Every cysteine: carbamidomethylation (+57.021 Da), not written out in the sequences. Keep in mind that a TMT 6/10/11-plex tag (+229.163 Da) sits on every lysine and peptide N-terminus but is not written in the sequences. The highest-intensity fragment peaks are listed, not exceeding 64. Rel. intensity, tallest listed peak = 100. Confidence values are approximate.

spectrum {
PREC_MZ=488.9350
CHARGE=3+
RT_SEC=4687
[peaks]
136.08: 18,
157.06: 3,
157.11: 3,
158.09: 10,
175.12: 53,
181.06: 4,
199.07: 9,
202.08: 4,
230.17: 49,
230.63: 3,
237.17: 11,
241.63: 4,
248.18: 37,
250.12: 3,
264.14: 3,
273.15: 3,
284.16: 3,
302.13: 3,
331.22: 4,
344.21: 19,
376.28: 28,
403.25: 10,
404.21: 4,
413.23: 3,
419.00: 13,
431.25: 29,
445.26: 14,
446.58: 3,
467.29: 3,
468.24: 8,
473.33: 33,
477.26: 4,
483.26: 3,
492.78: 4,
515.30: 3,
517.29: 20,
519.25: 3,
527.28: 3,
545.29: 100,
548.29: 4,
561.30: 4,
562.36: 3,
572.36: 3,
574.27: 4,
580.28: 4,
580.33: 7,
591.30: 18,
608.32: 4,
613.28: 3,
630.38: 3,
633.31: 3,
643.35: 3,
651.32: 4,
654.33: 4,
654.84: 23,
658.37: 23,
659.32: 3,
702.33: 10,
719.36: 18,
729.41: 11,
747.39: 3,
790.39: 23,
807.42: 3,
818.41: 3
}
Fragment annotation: imm Y at 136.08; y1-H2O+ at 157.11; y1-NH3+ at 158.09; y1+ at 175.12; int(SN) at 202.08; cleaved tag at 230.17; y2+ at 331.22; b1+ at 344.21; a2+ at 403.25; y6++ at 404.21; b2-H2O+ at 413.23; b2+ at 431.25; y3-NH3+ at 477.26; prec-NH3+++ at 483.26; a3+ at 517.29; b3-H2O+ at 527.28; b3+ at 545.29; y9++ at 561.30; y4-NH3+ at 591.30; y4+ at 608.32; a4+ at 630.38; b4+ at 658.37; y5-NH3+ at 719.36; b5+ at 729.41; y6-NH3+ at 790.39; y6+ at 807.42
Proposed sequence: NSNIAQNYRR
ID confidence: confident, 99%
PTMs: only the fixed ones; Theoretical neutral mass: 1463.7796 Da; Intensity explained: 61%; From protein: Protein MTSS 2 (MTSS2, Q765P7); Protein positions: 520-529; Protein's organism: Homo sapiens

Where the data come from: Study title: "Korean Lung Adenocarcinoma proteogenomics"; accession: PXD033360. Taxon: Homo sapiens. Conditions of this sample: material: lung tissue; clinical group: never-smoker lung adenocarcinoma without EGFR or ALK alteration; extract: tryptic peptides, high-pH reversed-phase fraction, global proteome; fraction: 9. The proteins were cleaved with trypsin. Peptides were fragmented with HCD and the spectra were recorded on Q Exactive.